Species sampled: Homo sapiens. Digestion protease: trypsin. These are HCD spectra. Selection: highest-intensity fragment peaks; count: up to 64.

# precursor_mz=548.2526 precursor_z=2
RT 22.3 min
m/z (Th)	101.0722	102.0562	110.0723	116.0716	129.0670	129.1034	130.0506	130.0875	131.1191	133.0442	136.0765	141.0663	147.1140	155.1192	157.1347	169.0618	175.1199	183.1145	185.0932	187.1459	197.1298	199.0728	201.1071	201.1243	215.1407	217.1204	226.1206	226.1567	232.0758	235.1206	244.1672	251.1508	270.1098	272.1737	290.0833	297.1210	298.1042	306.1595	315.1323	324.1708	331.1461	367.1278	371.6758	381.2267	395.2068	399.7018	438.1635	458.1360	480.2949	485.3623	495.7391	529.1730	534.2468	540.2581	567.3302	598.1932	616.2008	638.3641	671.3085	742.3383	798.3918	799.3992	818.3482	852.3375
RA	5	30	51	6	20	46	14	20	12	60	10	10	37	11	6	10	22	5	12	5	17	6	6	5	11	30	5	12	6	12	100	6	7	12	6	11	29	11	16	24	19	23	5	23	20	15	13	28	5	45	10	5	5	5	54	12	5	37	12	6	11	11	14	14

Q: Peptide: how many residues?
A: Length: 10 residues.

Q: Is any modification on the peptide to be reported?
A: Yes, it carries cyclisation to pyroglutamate on the N-terminus and carbamidomethylation on C4.

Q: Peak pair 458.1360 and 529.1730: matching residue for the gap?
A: Gap: 71.0370 | Match: alanine (A) | Residue mass: 71.0371

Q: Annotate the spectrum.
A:
- y2, 244.17
- imm C(cam), 133.04
- y5, 567.33
- imm H, 110.07
- y1-H2O, 129.10
- y6, 638.36
- y1, 147.11
- imm E, 102.06
- b3, 298.10
- b4, 458.14
- int. SVH, 324.17
- y3, 381.23
- int. ASVH, 395.21
- y1-NH3, 130.09
- y7++, 399.70
- b8, 852.34
- int. HP, 235.12
- b6-H2O, 598.19
- y2-H2O, 226.16
- y7 isotope, 799.40
- y7, 798.39
- int. SVH-H2O, 306.16
- b2, 169.06
- a2, 141.07
- a3, 270.11
- int. C[Carbamidomethyl]A, 232.08
- int. EC[Carbamidomethyl], 290.08
- y4, 480.29
- b5, 529.17
- imm Q, 101.07
- b6, 616.20

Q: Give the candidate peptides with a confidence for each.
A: [Gln->pyro-Glu]-QGEC[Carbamidomethyl]ASVHPK, probability 99%

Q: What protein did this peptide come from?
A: Semaphorin-4B (SEMA4B, Q9NPR2), residues 750 to 759.

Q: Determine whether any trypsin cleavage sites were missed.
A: Zero missed sites.